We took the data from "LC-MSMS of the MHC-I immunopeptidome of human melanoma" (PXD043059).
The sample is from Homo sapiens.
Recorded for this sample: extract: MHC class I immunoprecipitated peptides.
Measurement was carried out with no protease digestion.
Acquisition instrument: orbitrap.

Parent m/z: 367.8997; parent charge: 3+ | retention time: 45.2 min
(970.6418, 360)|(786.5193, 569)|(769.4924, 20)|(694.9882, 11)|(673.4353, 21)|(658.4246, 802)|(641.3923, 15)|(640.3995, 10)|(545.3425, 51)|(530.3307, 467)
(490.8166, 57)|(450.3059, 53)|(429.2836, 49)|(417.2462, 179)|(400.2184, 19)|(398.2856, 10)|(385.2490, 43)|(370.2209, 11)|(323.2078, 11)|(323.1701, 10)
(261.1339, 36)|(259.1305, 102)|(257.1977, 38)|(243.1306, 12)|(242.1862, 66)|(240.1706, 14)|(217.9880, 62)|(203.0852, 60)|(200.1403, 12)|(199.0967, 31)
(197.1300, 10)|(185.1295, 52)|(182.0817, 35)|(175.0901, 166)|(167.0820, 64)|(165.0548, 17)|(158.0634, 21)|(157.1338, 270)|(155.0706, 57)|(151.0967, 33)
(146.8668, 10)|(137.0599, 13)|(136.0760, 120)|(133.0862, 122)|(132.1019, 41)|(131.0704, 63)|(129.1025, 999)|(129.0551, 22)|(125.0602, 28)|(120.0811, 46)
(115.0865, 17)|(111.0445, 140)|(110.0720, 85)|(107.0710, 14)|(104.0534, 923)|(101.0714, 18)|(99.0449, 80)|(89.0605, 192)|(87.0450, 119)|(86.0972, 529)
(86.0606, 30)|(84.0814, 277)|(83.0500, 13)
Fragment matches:
imm M: 104.0534
y5: 658.4246
y6: 786.5193
imm L/I: 86.0972
y4: 530.3307
y8: 970.6418
imm K-NH3: 84.0814
int AL-CO: 157.1338
y3: 417.2462
a2: 175.0901
int LK: 242.1862
b2: 203.0852
y7(2+): 450.3059
int AL: 185.1295
y6-NH3(2+): 385.2490
y1: 132.1019
int KK: 257.1977
y6-NH3: 769.4924
y3-NH3: 400.2184
y5-NH3: 641.3923
int KIR: 398.2856
Suggested sequence: MALKKIREL
Assignment confidence: confident
Other candidates: nothing close
Elemental formula: C49H92N14O12S
Precursor error: +3.0 ppm
Matched intensity: 63%
Protein match: Myosin-9 (MYH9, P35579)
Position in protein: 1101-1109
Protein's organism: Homo sapiens